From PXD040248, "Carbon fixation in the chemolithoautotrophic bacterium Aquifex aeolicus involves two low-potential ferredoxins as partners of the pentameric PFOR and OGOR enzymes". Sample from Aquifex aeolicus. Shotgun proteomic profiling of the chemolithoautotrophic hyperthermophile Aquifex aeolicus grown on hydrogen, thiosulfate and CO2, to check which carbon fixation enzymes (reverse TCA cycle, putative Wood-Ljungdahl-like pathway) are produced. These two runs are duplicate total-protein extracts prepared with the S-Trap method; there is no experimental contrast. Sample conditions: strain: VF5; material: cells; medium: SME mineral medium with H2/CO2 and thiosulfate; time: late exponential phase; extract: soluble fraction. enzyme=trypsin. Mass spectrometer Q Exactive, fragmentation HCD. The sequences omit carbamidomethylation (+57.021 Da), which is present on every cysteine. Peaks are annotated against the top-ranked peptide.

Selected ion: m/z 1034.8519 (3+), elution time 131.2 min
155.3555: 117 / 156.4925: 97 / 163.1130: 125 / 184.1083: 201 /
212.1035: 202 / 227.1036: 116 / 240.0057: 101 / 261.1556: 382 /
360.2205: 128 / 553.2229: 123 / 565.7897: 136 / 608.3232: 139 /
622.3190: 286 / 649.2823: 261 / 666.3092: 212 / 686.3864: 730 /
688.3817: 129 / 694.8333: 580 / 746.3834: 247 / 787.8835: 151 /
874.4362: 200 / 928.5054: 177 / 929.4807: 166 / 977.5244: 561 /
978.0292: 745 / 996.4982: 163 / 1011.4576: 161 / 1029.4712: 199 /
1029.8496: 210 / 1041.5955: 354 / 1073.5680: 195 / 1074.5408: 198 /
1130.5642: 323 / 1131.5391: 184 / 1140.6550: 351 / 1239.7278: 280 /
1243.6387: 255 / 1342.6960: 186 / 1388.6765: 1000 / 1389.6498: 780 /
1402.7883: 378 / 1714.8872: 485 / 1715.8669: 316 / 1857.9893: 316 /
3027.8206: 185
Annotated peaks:
y2: 261.1556
y3: 360.2205
y11: 1388.6765
y11^2+: 694.8333
y13^2+: 787.8835
y27^3+: 996.4982
b6: 746.3834
b7: 874.4362
b11: 1130.5642
b11^2+: 565.7897
b12: 1243.6387
b12^2+: 622.3190
b13: 1342.6960
b17: 1714.8872
Best match: DRDIFVQAGAGIVADSVPEKEWEETVNK (confidence 90%)
Modified residues: none | Formula: C136H212N36O47 | Monoisotopic mass: 3101.5306 Da | Mass error: +1.1 ppm | Bond coverage: 10 of 27 | Protein match: Anthranilate synthase component 1 (trpE, O66849) | Location: 450-477 | Species: Aquifex aeolicus | Neutral mass: 3101.534 Da | Order taken from the database: R2-V6, A8-G11, A14-D15, S16-V17, P18-T25, N27-K28
Probable co-eluting peptide: NPPEDIYVVIEIPQGSAVK, charge 2, m/z 1034.55; its peaks: b2 212.1035, b5 553.2229, b6 666.3092, y9 928.5054, y10 1041.5955, y11 1140.6550, y12 1239.7278, y13 1402.7883